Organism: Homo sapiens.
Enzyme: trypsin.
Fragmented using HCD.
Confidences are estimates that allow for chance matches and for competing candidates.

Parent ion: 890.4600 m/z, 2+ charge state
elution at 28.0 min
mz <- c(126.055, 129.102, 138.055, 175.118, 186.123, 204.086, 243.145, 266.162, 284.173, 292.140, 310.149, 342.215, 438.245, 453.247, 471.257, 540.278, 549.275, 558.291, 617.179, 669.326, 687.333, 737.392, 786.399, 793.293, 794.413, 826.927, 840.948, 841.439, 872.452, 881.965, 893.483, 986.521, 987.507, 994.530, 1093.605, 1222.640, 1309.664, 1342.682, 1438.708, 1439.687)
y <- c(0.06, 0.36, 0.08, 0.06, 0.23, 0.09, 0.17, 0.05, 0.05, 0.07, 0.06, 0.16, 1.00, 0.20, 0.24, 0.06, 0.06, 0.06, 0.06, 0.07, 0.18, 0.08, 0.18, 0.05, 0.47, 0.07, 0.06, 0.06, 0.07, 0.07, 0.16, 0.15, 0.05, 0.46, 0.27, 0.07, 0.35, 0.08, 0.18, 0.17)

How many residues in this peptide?
Length: 18 residues.

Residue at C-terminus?
Lysine, written K.

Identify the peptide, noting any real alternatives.
VGGKESEVTVGGLEPGHK, probability 0.90

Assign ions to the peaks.
129.102 a2
186.123 a3
243.145 int. GGK
266.162 y2-H2O
284.173 y2
292.140 int. PGH
342.215 b4
438.245 y4
453.247 b5-H2O
471.257 b5
540.278 b6-H2O
549.275 y5-H2O
558.291 b6
669.326 b7-H2O
687.333 b7
737.392 y7
786.399 b8
794.413 y8
840.948 y17++
881.965 precursor-NH3++
893.483 y9
986.521 b10
994.530 y10
1093.605 y11
1222.640 y12
1309.664 y13
1342.682 b14
1438.708 y14

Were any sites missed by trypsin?
Uncut after K4; total 1.

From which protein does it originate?
Tenascin-X (TNXB, P22105), residues 1418 to 1435.

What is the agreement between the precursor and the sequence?
Computed m/z 890.4654, giving -6.1 ppm error.